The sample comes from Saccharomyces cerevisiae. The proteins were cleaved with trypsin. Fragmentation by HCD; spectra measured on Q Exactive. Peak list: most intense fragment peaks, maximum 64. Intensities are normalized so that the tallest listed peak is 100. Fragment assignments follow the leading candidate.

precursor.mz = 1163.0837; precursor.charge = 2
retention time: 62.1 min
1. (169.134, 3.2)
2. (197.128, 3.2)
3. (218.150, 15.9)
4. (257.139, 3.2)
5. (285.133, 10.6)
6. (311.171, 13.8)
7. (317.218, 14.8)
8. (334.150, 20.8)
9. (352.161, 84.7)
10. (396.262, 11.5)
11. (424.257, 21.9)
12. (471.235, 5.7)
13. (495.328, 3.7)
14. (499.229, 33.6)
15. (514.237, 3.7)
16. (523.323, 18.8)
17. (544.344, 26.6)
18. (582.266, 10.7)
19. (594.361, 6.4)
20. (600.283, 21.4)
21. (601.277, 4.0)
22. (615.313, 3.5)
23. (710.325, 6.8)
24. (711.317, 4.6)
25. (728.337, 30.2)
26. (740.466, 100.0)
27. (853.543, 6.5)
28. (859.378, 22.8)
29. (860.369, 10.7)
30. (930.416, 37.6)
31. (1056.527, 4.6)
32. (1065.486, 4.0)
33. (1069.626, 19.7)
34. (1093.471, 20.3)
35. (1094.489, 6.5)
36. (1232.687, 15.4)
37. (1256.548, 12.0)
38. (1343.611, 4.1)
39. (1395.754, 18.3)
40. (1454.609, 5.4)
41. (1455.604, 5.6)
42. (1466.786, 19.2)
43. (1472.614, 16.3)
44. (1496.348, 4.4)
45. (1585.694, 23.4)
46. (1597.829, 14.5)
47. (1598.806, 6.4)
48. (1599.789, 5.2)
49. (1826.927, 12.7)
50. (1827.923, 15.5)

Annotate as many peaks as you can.
169.134: PV-CO internal, 197.128: PV internal, 218.150: y2, 257.139: HF-CO internal, 285.133: HF internal, 311.171: PVGG internal, 317.218: y3, 334.150: b3-H2O, 352.161: b3, 424.257: PVGGL internal, 471.235: a4, 499.229: b4, 514.237: HFTQ internal, 523.323: PVGGLV internal, 544.344: y6, 582.266: b5-H2O, 600.283: b5, 710.325: b6-H2O, 711.317: b6-NH3, 728.337: b6, 740.466: y8, 853.543: y9, 859.378: b7, 930.416: b8, 1065.486: a9, 1069.626: y11, 1093.471: b9, 1232.687: y12, 1256.548: b10, 1395.754: y13, 1454.609: b12-H2O, 1455.604: b12-NH3, 1466.786: y14, 1472.614: b12, 1585.694: b13, 1597.829: y15, 1826.927: y17, 1827.923: y17 M+1

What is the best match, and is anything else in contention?
DVHFTQMAYYSEIPVGGLVAK 99%

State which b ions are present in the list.
b3, b4, b5, b6, b7, b8, b9, b10, b12 and b13.

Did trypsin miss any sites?
No.